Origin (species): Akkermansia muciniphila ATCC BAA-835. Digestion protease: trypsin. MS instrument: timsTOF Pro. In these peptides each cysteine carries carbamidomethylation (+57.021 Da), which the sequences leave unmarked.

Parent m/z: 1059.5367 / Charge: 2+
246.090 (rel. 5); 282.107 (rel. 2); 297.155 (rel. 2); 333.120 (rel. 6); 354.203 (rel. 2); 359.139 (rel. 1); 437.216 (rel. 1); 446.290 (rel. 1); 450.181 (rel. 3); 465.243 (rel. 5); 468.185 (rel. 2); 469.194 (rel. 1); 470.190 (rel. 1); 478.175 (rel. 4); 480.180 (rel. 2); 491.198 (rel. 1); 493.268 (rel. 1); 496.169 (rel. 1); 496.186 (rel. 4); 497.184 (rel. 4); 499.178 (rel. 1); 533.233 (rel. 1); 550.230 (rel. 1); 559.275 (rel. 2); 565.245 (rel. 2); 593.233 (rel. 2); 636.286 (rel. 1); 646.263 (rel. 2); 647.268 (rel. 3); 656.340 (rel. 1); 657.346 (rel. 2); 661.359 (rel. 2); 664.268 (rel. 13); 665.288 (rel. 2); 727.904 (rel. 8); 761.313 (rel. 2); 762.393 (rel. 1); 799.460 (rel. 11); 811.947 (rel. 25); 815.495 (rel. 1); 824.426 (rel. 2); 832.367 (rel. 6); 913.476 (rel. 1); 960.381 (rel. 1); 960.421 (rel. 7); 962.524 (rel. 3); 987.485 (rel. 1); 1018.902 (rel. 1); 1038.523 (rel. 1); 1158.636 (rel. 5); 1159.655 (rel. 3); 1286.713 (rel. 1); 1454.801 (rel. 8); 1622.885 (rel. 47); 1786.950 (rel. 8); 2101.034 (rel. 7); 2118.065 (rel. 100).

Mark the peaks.
446.29: y4, 799.46: y8, 962.52: y9, 1158.64: y11, 1286.71: y12, 1454.80: y14, 727.90: y14²⁺, 1622.89: y16, 811.95: y16²⁺, 246.09: b2, 333.12: b3, 496.19: b4, 593.23: b5, 664.27: b6, 832.37: b8, 960.42: b9, 478.18: b4-H2O, 646.26: b6-H2O, 565.25: a5, 2118.07: precursor, 297.16: int PAQ, 465.24: int PAPAQ, 656.34: int PAQPVY

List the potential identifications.
MNSYPAPAQPVYPAANTVVK
Estimated confidence: 99%